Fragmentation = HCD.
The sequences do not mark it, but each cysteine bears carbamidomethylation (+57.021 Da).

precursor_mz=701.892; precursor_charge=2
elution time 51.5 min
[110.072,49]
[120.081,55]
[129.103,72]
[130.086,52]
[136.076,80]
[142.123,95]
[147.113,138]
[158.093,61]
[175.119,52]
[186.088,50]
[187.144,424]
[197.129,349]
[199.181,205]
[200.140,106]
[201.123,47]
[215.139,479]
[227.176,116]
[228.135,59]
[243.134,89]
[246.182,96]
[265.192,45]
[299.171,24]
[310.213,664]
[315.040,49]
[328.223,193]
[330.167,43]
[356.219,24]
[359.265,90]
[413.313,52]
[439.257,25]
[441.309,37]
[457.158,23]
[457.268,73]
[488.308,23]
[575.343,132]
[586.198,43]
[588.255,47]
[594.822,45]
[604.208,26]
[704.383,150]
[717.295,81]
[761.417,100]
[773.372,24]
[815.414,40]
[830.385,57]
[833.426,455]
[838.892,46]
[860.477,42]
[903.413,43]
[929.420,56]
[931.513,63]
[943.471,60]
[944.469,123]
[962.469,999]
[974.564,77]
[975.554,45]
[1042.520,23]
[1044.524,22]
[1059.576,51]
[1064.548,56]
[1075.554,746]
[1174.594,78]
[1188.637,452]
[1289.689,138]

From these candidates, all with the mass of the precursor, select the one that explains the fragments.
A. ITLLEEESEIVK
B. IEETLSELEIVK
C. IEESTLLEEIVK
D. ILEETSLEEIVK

A, that is, ITLLEEESEIVK. Matching the b and y ions to the spectrum gives 15 for A, 7 for B, 7 for C and 8 for D.

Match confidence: 99%
Assigned peaks: 147.11 -> y1; 246.18 -> y2; 359.27 -> y3; 488.31 -> y4; 575.34 -> y5; 704.38 -> y6; 833.43 -> y7; 962.47 -> y8; 1075.55 -> y9; 1188.64 -> y10; 594.82 -> y10 2+; 1289.69 -> y11; 215.14 -> b2; 328.22 -> b3; 441.31 -> b4; 129.10 -> y1-H2O; 130.09 -> y1-NH3; 815.41 -> y7-H2O; 197.13 -> b2-H2O; 310.21 -> b3-H2O; 187.14 -> a2; 413.31 -> a4; 199.18 -> int. LL-CO; 227.18 -> int. LL; 243.13 -> int. LE; 330.17 -> int. SEI; 356.22 -> int. LLE; 457.27 -> int. TLLE